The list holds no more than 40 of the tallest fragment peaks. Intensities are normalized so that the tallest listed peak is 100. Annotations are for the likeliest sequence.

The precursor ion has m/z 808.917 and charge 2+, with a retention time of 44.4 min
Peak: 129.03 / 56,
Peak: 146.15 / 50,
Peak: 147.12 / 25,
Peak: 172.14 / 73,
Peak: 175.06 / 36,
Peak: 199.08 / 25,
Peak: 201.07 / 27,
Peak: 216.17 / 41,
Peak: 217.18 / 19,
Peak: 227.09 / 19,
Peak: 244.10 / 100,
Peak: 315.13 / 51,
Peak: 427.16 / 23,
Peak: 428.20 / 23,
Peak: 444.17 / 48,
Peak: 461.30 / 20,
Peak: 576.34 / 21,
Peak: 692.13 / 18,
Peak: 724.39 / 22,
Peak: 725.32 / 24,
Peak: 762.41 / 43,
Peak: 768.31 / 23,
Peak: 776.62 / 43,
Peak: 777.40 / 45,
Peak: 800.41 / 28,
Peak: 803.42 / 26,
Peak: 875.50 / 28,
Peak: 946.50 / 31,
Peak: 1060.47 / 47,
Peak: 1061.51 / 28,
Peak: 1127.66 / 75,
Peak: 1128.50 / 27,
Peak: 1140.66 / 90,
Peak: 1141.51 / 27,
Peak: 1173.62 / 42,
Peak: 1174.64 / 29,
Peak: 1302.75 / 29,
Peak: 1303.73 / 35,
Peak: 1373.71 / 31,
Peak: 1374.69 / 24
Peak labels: [(147.12, "y1"), (461.30, "y4"), (576.34, "y5"), (762.41, "y6"), (875.50, "y7"), (946.50, "y8"), (1060.47, "y9"), (1173.62, "y10"), (1302.75, "y11"), (1373.71, "y12"), (244.10, "b2"), (315.13, "b3"), (444.17, "b4"), (129.03, "y1-H2O"), (227.09, "b2-NH3"), (427.16, "b4-NH3"), (724.39, "b7-H2O"), (725.32, "b7-NH3"), (216.17, "a2"), (1061.51, "y9 M+1"), (1174.64, "y10 M+1"), (1374.69, "y12 M+1")]
Possible peptides:
  NEAELNALWDSKVK, almost certain, 99%
Theoretical neutral mass: 1615.8206 Da; Intensity explained: 53%; Bond coverage: 10 of 13; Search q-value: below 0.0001; Neutral mass: 1615.819 Da; Order not shown by the fragments: N1-E2, S11-V13

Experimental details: Proteolysis: trypsin. Instrument and fragmentation method: Orbitrap Fusion, HCD. The fragment scans are low resolution (about ±0.5 m/z).